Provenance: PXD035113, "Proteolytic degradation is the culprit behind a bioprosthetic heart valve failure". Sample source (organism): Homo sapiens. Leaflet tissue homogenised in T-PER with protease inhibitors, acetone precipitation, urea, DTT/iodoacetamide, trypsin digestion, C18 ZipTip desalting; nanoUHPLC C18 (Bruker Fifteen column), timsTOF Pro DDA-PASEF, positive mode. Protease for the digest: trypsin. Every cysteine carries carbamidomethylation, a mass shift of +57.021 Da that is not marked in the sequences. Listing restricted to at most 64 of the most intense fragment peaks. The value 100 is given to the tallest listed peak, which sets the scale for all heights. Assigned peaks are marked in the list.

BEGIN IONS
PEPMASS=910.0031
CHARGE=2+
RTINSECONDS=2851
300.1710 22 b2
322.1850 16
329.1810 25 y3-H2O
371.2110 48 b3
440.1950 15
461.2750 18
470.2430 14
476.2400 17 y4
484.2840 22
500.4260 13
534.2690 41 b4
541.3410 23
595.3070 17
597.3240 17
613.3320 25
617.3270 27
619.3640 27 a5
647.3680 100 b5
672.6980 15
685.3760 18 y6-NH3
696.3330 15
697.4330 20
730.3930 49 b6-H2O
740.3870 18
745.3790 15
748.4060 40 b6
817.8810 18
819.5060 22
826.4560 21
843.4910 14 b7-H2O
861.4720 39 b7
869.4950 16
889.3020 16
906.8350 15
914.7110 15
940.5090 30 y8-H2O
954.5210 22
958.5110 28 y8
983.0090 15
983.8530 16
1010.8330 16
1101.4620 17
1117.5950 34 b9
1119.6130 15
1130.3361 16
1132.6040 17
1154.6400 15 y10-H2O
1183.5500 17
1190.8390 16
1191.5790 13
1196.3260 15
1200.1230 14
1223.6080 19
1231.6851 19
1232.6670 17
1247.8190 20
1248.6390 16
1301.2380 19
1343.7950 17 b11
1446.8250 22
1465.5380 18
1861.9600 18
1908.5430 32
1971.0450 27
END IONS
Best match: LWAYLTIQQLLEQTV 99%
Modifications: none
Molecular formula: C86H135N19O24
Monoisotopic mass: 1817.9927 Da
Precursor error: -0.6 ppm
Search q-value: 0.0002
Protein: Inter-alpha-trypsin inhibitor heavy chain H4 (ITIH4, Q14624)
Protein's organism: Homo sapiens
Order not fixed by the main ion series: L1-W2, E12-V15